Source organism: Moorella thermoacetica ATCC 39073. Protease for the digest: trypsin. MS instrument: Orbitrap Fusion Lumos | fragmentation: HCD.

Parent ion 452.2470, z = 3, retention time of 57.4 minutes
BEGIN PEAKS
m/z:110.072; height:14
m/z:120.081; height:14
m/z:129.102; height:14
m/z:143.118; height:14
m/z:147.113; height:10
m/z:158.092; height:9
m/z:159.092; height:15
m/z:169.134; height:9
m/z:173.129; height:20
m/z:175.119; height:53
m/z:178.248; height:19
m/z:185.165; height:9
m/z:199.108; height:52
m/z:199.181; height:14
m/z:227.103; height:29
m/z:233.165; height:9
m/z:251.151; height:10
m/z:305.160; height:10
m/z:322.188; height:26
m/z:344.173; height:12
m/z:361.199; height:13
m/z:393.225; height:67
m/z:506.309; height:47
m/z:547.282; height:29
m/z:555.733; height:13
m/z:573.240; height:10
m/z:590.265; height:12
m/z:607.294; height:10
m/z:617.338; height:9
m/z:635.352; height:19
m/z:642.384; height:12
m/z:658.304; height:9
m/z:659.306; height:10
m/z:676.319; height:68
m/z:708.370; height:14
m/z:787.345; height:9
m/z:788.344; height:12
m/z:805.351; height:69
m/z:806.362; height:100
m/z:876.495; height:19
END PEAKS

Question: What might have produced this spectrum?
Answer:
* NNLHAGLELAFR 0.99

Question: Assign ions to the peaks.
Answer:
* 110.072 = immonium H
* 120.081 = immonium F
* 158.092 = y1-NH3
* 175.119 = y1
* 305.160 = y2-NH3
* 322.188 = y2
* 393.225 = y3
* 506.309 = y4
* 590.265 = b6-NH3
* 607.294 = b6
* 617.338 = y5-H2O
* 635.352 = y5
* 876.495 = y8

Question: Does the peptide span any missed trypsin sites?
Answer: None.

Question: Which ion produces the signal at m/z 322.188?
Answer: Ion y2 is the peak at m/z 322.188: the last 2 residues (FR), charge 1+.